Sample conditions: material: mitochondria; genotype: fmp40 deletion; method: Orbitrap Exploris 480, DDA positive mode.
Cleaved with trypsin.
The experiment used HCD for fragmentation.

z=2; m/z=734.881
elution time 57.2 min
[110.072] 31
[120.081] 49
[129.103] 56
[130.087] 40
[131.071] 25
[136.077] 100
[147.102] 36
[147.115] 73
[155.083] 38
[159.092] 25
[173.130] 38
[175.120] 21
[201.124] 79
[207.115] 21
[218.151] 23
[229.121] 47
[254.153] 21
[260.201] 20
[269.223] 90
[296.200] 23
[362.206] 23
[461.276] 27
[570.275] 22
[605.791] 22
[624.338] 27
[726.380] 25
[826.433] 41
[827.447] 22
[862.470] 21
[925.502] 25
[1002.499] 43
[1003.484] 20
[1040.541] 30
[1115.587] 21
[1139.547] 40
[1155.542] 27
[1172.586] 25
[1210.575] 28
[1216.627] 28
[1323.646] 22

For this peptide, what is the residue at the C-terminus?
Lysine (K)

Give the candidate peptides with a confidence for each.
LSLDDVTTYVNTK
ID confidence: 99%

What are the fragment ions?
y1-H2O 129.103 | y1-NH3 130.087 | immonium Y 136.077 | y1 147.115 | a2 173.130 | b2 201.124 | internal LD 229.121 | b3-H2O 296.200 | y3 362.206 | y4 461.276 | y5 624.338 | precursor-NH3^2 726.380 | y7 826.433 | y8 925.502 | y9 1040.541 | y10 1155.542

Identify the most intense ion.
m/z: 136.077 | Ion: immonium Y | Description: the immonium ion of tyrosine